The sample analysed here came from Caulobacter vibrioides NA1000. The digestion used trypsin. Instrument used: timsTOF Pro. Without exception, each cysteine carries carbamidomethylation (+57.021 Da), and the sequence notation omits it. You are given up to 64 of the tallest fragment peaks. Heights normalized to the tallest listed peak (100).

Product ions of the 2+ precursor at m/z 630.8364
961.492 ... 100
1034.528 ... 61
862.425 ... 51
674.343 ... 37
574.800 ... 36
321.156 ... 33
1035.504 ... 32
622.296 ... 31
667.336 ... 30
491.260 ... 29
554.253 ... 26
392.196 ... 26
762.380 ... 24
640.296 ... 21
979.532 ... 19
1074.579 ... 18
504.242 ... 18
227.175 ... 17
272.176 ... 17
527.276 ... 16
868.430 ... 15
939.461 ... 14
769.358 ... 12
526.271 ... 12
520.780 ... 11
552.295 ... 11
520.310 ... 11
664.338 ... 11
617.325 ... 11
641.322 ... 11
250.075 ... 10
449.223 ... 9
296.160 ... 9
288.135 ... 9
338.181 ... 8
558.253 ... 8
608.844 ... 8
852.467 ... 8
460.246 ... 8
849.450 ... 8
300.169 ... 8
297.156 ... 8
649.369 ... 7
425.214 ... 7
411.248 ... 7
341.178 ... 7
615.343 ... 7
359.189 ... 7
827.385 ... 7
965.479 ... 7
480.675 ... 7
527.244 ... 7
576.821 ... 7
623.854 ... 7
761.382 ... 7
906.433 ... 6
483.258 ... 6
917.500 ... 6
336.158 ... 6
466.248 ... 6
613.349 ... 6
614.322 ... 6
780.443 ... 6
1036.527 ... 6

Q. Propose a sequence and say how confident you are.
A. WLVTSGLNAGDK
Probability correct: 0.90

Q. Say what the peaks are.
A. 504.24 (y5); 617.33 (y6); 674.34 (y7); 761.38 (y8); 862.43 (y9); 961.49 (y10); 1074.58 (y11); 300.17 (b2); 272.18 (a2); 359.19 (internal TSGL)

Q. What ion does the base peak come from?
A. Peak m/z 961.492 -> y10: the last 10 residues (VTSGLNAGDK), charge 1+.

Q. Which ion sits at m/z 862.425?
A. m/z 862.425 = y9; the last 9 residues (TSGLNAGDK), charge 1+.

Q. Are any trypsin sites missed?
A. Zero missed sites.